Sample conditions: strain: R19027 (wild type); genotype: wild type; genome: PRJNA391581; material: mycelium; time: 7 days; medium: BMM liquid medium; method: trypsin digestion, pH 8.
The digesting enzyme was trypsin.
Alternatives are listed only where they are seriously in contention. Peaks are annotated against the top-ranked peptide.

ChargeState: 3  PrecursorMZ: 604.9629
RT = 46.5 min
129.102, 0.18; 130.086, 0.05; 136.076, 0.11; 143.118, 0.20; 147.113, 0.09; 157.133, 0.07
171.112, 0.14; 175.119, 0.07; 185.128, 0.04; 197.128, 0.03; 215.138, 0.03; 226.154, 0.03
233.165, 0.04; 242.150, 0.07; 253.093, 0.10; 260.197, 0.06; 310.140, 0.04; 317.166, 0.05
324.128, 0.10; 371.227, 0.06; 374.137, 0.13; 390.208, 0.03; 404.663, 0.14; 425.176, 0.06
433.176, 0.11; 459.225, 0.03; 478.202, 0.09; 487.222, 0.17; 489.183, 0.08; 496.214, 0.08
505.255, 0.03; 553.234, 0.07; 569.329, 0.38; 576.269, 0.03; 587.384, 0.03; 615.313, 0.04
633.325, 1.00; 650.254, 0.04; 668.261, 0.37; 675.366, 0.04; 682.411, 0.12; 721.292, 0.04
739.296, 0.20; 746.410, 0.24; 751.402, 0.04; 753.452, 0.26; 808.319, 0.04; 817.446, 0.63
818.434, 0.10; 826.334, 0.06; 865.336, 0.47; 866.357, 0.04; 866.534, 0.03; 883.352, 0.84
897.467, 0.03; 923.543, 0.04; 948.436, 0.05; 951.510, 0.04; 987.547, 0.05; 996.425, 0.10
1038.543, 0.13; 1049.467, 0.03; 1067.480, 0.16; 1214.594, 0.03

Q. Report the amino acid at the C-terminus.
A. The residue is lysine (K).

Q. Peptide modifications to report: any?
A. Yes, it is modified: oxidation on M15.

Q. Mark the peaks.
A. 147.113 -> y1; 260.197 -> y2; 633.325 -> y5; 317.166 -> y5^2+; 746.410 -> y6; 817.446 -> y7; 987.547 -> y9; 253.093 -> b2; 324.128 -> b3; 425.176 -> b4; 496.214 -> b5; 553.234 -> b6; 668.261 -> b7; 739.296 -> b8; 826.334 -> b9; 883.352 -> b10; 996.425 -> b11; 1067.480 -> b12; 129.102 -> y1-18; 130.086 -> y1-17; 371.227 -> y3-18; 569.329 -> y5-64; 615.313 -> y5-18; 682.411 -> y6-64; 753.452 -> y7-64; 866.534 -> y8-64; 478.202 -> b5-18; 650.254 -> b7-18; 721.292 -> b8-18; 808.319 -> b9-18; 404.663 -> b9-18^2+; 865.336 -> b10-18; 433.176 -> b10-18^2+; 1049.467 -> b12-18; 143.118 -> internal GI-28; 157.133 -> internal IA-28; 171.112 -> internal GI; 185.128 -> internal IA; 242.150 -> internal GIA; 374.137 -> internal PM(ox)E; 487.222 -> internal LPM(ox)E

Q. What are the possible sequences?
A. {"DHATAGDASGIALPM(ox)EIK": "99%"}